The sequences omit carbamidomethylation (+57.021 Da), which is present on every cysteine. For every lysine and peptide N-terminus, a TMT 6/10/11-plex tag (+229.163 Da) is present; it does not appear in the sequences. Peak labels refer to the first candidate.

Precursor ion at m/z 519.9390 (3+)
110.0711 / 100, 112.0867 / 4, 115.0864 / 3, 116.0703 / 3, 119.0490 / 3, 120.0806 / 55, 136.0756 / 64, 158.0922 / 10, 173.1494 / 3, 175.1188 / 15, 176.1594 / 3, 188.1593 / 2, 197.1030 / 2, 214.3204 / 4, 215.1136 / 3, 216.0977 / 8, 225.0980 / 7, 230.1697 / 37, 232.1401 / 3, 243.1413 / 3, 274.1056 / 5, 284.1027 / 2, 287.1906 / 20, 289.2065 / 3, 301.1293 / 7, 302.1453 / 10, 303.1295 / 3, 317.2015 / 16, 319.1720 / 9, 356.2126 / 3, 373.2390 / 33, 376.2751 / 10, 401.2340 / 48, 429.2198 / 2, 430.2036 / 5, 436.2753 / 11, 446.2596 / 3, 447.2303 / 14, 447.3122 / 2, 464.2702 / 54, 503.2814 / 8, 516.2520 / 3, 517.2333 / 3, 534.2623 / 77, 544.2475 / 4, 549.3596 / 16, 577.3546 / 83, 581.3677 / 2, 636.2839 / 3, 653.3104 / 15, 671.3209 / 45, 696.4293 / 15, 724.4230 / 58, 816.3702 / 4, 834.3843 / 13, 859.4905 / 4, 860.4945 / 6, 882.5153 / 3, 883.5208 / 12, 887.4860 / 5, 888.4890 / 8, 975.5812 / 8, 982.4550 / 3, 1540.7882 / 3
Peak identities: 110.07 = imm H; 112.09 = imm R-NH3; 120.08 = imm F; 136.08 = imm Y; 158.09 = y1-NH3; 175.12 = y1; 197.10 = int HS-CO; 215.11 = y2-NH3; 216.10 = int SQ; 225.10 = int HS; 230.17 = cleaved tag; 232.14 = y2; 289.21 = a1; 301.13 = int YH; 302.15 = y3-NH3; 303.13 = int SQS; 317.20 = b1; 319.17 = y3; 429.22 = y4-H2O; 430.20 = y4-NH3; 436.28 = a2; 446.26 = b2-H2O; 447.23 = y4; 464.27 = b2; 516.25 = y5-H2O; 517.23 = y5-NH3; 534.26 = y5; 549.36 = a3; 577.35 = b3; 653.31 = y6-H2O; 671.32 = y6; 696.43 = a4; 724.42 = b4; 816.37 = y7-H2O; 834.38 = y7; 859.49 = a5; 887.49 = b5
Proposed sequence: SFLFYHSQSGR - 0.99
Modified residues: only the fixed ones
Elemental formula: C69[13C]4H105N18[15N]O19
Calculated monoisotopic mass: 1556.7939 Da
Precursor mass error: +0.8 ppm
Source protein: Interleukin-36 alpha (IL36A, Q9UHA7)
Position in protein: 104-114
Neutral mass: 1556.795 Da
Residues the ladder does not order: none

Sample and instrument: Material from Homo sapiens was analysed. Recorded for this sample: material: esophageal biopsy; multiplexed: Barrett's esophagus, paired adjacent normal and non-Barrett's control biopsies. Enzymatic digestion was performed using trypsin. Tandem mass spectra were obtained on Q Exactive HF-X. Fragment peaks have been charge-reduced to 1+ wherever their charge could be determined.